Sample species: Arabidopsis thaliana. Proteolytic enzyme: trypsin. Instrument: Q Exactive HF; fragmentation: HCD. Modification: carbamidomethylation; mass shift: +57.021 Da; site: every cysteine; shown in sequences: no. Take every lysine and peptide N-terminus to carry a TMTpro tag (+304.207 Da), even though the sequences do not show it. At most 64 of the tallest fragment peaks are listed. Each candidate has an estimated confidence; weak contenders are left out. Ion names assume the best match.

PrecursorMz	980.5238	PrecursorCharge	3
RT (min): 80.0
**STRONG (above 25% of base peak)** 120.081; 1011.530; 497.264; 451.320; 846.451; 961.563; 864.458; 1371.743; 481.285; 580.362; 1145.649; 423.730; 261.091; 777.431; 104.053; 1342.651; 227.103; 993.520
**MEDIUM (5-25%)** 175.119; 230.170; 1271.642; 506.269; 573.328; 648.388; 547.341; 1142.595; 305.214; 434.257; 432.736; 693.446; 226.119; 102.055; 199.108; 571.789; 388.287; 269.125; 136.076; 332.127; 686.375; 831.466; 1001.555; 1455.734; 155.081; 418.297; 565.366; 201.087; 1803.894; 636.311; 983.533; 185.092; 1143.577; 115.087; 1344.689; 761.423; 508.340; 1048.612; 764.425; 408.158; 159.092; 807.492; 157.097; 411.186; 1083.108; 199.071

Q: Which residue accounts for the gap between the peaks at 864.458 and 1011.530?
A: The two peaks differ by 147.072; this matches phenylalanine (F), residue mass 147.068.

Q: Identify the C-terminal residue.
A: Lysine [K].

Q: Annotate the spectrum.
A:
ion	m/z
immonium E	102.06
immonium M	104.05
immonium F	120.08
int PG	155.08
int PS-CO	157.10
int PS	185.09
int PE-CO	199.11
int EA	201.09
int PE	227.10
int ME	261.09
int PGN	269.13
intact tag	305.21
int MEA	332.13
int FME	408.16
int PEPS	411.19
b1	434.26
y1	451.32
y6++	481.29
b2	547.34
y8++	573.33
y2	580.36
b3	648.39
y10++	686.38
y3	693.45
b4	777.43
y4	807.49
b5-H2O	846.45
b5	864.46
y6	961.56
a6	983.53
b6-H2O	993.52
b6	1011.53
y8	1145.65
b9	1342.65
y10	1371.74
b10	1455.73

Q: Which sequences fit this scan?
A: ELTESFMEALIPEPSPGNIEK (99%)

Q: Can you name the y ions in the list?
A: y1, y2, y3, y4, y6, y8 and y10.